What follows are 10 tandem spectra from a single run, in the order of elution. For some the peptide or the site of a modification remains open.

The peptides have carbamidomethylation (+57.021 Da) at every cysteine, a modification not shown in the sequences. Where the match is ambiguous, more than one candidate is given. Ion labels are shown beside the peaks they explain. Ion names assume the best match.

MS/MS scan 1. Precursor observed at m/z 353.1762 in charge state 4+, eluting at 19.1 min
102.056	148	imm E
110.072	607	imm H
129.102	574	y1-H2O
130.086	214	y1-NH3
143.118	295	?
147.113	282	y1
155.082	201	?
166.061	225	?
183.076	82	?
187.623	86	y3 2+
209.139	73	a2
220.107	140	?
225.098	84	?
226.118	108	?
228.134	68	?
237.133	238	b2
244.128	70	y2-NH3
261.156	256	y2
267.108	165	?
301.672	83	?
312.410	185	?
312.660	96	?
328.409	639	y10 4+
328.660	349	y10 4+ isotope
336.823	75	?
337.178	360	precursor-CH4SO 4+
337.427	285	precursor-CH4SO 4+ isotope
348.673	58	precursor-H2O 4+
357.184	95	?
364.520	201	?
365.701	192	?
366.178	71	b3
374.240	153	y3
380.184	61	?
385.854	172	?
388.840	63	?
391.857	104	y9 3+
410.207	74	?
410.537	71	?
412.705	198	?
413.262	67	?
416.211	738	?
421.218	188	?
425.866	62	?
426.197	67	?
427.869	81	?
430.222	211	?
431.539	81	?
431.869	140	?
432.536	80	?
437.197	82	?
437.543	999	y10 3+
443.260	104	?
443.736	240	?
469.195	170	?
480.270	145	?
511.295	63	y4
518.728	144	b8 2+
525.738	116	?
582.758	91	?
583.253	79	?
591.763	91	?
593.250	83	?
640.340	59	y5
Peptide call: VHEM[Oxidation]EKEHLNK (confidence 0.99)
PTMs: oxidation on M4
From protein: Kinesin-1 heavy chain (KIF5B, P33176)

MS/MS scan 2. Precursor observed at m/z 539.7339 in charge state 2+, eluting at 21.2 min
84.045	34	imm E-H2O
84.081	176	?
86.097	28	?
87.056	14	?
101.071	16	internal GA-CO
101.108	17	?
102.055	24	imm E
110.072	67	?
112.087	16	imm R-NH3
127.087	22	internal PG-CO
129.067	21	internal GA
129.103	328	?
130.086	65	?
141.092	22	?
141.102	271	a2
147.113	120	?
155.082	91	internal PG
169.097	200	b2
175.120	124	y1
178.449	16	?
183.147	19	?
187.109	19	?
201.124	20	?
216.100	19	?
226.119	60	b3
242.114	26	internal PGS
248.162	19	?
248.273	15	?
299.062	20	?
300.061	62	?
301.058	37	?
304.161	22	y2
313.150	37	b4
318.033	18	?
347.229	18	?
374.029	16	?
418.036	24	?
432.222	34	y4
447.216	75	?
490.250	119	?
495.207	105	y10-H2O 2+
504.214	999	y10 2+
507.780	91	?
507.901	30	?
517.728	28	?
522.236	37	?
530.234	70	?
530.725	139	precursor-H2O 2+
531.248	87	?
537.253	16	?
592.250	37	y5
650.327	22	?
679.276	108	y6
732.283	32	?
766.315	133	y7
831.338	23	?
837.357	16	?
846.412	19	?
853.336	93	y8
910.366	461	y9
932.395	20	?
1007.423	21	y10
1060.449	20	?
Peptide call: APGSSSCGAER (confidence 0.99)
PTMs: only the fixed ones
From protein: Protein capicua homolog (CIC, Q96RK0)

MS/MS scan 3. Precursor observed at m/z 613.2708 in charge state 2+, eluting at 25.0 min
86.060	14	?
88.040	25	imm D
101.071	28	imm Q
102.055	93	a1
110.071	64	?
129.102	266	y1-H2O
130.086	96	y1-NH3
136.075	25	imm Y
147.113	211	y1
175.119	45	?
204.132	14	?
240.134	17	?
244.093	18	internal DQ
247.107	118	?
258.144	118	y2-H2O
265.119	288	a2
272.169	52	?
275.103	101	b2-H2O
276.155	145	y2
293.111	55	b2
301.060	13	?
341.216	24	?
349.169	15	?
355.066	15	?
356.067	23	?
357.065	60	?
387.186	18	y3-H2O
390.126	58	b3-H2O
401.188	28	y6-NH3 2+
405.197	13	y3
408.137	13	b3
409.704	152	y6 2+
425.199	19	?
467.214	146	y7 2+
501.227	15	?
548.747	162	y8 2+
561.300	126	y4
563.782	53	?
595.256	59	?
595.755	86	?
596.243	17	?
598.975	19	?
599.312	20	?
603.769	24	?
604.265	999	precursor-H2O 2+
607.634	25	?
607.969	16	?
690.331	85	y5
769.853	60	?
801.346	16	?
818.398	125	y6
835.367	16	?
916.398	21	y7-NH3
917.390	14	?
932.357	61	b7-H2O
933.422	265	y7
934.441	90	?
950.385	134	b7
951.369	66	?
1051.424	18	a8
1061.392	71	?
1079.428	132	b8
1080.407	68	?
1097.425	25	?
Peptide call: EYDQEREEK (confidence 0.99)
PTMs: none
From protein: Golgin subfamily A member 4 (GOLGA4, Q13439)

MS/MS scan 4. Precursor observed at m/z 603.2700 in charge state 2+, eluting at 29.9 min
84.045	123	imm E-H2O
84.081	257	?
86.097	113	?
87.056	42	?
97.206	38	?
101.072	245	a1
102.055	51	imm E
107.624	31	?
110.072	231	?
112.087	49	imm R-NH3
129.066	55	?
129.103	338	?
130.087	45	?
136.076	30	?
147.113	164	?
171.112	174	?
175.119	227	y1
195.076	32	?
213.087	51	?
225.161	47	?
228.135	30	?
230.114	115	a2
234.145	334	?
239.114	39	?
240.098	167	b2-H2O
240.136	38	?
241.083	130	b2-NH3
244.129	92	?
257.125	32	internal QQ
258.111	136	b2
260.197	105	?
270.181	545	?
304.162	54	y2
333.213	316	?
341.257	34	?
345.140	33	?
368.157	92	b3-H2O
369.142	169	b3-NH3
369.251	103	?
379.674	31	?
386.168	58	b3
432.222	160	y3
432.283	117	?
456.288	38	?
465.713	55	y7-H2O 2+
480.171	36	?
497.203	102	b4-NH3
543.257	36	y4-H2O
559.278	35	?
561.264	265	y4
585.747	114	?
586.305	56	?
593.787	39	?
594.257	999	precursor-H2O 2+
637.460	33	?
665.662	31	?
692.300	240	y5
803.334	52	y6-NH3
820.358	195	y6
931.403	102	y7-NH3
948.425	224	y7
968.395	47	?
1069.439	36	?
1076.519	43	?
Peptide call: QQ[Deamidated]QQMEQER (confidence 0.75); else Q[Deamidated]QQQMEQER (confidence 0.10)
From protein: Plectin (PLEC, Q15149)

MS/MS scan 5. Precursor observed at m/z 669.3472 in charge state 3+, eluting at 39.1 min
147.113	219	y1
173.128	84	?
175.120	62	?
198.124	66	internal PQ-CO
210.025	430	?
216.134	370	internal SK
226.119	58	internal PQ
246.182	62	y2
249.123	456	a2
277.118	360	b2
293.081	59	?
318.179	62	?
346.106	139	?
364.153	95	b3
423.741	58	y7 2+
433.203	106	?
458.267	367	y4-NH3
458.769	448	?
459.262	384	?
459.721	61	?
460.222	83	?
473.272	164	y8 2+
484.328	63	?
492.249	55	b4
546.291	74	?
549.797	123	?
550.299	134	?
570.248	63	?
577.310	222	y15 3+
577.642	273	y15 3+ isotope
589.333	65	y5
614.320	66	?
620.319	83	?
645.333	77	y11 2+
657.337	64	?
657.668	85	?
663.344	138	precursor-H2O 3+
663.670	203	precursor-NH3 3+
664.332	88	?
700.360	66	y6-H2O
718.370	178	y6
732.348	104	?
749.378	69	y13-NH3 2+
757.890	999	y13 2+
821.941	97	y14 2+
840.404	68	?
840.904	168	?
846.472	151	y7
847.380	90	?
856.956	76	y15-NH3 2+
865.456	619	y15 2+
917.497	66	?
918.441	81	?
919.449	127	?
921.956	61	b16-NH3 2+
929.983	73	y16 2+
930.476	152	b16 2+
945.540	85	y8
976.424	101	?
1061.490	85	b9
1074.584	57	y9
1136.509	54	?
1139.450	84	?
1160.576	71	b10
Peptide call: FESKPQSQEVKENQTVK (confidence 0.99)
PTMs: none
From protein: Myosin light chain kinase, smooth muscle (MYLK, Q15746)

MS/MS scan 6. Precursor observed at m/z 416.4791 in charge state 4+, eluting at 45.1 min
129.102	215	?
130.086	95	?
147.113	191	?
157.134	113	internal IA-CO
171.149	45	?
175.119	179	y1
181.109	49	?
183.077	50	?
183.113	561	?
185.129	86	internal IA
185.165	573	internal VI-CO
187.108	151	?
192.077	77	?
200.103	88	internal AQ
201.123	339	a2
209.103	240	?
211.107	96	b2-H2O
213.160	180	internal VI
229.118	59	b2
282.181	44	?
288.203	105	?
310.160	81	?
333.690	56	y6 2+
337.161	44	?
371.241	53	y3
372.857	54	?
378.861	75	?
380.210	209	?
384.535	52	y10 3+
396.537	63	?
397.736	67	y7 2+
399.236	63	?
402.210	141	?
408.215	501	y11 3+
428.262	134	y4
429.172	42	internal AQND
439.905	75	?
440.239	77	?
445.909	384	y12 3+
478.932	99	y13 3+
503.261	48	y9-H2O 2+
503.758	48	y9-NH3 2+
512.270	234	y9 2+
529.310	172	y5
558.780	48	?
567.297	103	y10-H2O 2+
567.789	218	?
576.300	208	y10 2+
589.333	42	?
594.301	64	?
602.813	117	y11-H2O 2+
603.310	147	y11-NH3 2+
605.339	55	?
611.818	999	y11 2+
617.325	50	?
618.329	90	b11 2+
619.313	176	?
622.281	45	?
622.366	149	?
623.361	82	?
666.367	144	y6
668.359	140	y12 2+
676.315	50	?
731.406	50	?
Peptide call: EVVIAQNDKHTGPVR (confidence 0.99)
PTMs: none
From protein: Protein transport protein Sec31A (SEC31A, O94979)

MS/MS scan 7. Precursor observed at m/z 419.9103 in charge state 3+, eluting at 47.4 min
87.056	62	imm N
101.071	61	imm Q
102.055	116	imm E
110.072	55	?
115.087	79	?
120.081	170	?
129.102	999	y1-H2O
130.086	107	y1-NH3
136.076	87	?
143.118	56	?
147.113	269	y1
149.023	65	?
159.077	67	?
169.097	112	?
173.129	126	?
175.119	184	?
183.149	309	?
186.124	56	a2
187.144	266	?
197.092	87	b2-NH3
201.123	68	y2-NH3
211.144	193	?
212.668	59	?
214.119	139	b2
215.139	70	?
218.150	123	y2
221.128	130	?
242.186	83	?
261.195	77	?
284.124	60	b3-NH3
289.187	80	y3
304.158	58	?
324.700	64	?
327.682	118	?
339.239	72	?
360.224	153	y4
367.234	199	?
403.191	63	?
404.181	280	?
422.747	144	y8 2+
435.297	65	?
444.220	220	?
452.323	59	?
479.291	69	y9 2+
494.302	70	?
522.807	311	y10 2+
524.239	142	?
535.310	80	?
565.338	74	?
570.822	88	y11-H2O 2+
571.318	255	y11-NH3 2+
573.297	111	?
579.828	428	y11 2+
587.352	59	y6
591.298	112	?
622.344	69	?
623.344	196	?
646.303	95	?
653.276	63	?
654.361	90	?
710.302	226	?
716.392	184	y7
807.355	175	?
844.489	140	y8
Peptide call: VNSLKEQVAAAK (confidence 0.99)
PTMs: none
From protein: Golgin subfamily A member 3 (GOLGA3, Q08378)

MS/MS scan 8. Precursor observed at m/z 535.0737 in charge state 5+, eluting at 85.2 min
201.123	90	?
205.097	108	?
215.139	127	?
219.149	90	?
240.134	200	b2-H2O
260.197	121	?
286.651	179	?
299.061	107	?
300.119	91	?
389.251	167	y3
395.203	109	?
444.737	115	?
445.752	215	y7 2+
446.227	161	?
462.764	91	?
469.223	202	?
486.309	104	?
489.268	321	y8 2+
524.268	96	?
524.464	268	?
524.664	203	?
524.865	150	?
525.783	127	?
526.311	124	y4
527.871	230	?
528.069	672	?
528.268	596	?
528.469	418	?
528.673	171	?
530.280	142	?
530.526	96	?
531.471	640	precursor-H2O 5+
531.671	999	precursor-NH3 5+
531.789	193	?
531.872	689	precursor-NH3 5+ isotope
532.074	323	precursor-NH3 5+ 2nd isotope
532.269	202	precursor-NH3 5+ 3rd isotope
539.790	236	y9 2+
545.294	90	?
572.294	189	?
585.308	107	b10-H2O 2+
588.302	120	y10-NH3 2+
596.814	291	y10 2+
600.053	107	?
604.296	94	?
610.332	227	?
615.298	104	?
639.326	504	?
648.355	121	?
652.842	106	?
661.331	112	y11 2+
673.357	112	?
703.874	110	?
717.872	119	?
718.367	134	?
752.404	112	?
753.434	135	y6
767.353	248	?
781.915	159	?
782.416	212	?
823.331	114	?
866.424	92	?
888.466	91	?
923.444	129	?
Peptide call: EKELESIKETYENTSHQVHTLR (confidence 0.90)
PTMs: none
From protein: Formin-like protein 3 (FMNL3, Q8IVF7)

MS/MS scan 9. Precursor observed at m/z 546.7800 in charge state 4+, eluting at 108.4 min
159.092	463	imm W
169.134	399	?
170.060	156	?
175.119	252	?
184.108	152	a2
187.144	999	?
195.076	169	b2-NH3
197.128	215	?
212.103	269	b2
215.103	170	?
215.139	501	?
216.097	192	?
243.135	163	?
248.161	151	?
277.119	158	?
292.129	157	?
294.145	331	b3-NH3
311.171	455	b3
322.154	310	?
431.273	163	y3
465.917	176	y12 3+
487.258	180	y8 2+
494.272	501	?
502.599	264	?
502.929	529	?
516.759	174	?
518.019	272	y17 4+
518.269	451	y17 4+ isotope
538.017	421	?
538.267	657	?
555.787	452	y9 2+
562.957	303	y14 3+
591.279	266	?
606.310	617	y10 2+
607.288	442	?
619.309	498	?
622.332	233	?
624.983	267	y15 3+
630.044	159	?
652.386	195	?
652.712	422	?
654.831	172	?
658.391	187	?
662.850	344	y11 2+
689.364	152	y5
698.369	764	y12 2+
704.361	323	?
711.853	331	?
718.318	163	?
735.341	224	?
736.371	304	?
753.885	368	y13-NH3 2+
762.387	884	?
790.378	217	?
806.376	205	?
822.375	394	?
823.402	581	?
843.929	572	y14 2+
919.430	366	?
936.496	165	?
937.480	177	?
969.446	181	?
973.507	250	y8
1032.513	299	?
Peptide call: NPVWYQALTHGLNEEQRK via the M+1 peak (confidence 0.90)
PTMs: none
From protein: Importin-7 (IPO7, O95373)
Likely co-fragmented peptide: VDTILEFSQNMNTK [z=3] - b2 215.103, y2 248.161, y5 607.288, y6 735.341, y7 822.375, y8 969.446

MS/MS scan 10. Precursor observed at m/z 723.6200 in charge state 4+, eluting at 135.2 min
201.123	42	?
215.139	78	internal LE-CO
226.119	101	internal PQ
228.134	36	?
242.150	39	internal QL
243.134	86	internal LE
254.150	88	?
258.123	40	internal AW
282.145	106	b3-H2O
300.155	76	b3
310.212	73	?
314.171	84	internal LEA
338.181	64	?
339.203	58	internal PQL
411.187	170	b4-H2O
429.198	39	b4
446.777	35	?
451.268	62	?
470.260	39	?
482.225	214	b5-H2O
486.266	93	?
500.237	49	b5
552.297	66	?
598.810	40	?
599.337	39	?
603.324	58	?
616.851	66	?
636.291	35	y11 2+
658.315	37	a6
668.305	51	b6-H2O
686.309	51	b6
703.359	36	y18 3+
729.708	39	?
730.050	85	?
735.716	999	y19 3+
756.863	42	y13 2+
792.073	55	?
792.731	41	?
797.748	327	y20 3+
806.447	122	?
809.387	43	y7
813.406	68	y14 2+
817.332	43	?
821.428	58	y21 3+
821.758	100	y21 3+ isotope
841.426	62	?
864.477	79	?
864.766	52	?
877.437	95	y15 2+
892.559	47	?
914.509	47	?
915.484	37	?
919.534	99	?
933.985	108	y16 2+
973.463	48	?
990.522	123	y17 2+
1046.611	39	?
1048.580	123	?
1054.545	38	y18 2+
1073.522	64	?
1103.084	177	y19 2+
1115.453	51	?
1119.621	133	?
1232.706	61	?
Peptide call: EGLEAWPQLLQLLQHSTHSPHSPER via the M+1 peak (confidence 0.90)
PTMs: none
From protein: Importin-4 (IPO4, Q8TEX9)

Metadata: Material from Homo sapiens was analysed. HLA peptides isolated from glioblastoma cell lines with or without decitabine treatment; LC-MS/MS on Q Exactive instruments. The peptide ions were fragmented by HCD.